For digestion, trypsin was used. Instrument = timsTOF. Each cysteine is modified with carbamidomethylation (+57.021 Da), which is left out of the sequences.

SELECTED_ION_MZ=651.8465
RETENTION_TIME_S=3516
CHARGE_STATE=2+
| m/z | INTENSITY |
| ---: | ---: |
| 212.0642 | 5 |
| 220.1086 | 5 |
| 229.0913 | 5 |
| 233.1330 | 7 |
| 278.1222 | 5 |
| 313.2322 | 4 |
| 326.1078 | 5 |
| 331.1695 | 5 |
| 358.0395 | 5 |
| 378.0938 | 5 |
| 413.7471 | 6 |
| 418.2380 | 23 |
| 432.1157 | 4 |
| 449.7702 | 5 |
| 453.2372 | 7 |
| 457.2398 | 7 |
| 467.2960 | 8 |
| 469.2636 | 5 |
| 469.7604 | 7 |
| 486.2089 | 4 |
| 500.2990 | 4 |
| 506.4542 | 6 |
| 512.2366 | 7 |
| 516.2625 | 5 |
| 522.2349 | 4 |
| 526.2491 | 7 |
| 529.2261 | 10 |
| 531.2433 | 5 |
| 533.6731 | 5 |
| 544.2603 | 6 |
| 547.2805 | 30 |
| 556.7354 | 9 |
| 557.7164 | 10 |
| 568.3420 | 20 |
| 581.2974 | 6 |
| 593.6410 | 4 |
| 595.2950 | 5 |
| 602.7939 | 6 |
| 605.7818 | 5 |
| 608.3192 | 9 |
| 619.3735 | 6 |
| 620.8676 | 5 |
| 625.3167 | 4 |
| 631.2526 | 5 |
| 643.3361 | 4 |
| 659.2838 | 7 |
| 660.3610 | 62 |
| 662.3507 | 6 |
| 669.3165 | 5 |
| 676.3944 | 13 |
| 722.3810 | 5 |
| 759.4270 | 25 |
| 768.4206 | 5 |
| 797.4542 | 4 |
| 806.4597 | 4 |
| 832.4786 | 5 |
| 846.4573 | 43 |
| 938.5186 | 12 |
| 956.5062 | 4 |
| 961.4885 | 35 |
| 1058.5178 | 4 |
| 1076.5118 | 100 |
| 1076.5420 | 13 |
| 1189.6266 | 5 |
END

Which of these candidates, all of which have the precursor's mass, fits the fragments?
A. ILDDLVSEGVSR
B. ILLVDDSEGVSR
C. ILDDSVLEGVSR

Best fit: C
The b and y ion matches total 7 for A, 5 for B and 11 for C.

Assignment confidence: secure
What each peak is: {"418.2380": "y4", "516.2625": "a5", "526.2491": "b5-H2O", "544.2603": "b5", "547.2805": "y5", "595.2950": "y11++", "625.3167": "b6-H2O", "643.3361": "b6", "660.3610": "y6", "759.4270": "y7", "846.4573": "y8", "961.4885": "y9", "1058.5178": "y10-H2O", "1076.5118": "y10", "1189.6266": "y11"}